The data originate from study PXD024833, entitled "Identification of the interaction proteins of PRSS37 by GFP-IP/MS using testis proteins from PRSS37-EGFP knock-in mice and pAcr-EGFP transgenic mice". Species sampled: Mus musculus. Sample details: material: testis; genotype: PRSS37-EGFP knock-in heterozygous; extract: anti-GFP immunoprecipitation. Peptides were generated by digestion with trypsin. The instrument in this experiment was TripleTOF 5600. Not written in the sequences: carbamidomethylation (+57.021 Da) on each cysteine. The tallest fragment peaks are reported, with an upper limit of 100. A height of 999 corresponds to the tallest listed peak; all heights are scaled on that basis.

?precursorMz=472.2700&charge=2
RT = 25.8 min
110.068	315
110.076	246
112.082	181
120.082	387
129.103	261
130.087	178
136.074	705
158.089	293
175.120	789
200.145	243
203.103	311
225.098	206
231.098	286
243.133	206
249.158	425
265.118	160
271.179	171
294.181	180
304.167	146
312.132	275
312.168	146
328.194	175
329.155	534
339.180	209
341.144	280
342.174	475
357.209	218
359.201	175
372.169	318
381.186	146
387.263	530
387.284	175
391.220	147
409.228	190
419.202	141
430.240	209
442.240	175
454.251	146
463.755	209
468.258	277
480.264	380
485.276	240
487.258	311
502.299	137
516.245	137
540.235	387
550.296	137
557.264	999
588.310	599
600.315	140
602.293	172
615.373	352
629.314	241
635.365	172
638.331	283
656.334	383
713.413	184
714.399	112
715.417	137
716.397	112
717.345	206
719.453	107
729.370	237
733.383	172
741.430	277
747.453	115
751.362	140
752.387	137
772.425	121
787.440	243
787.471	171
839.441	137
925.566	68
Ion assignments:
175.120 → y(1)
271.179 → y(2)-NH3
312.132 → b(3)-NH3
329.155 → b(3)
442.240 → b(4)
463.755 → p-NH3++
485.276 → y(4)-NH3
502.299 → y(4)
540.235 → b(5)-NH3
557.264 → b(5)
615.373 → y(5)
638.331 → b(6)-H2O
656.334 → b(6)
752.387 → b(7)-NH3
787.440 → y(7)
Top candidate: RGDLDVLR
Reliability: very strong
Could also be: none
Mods: none | Molecular formula: C39H70N14O13 | Monoisotopic mass: 942.5247 Da | Precursor mass error: +0.8 ppm | Explained intensity: 29% | Source protein: Espin (Espn, Q9ET47) | Order taken from the database: G2-D3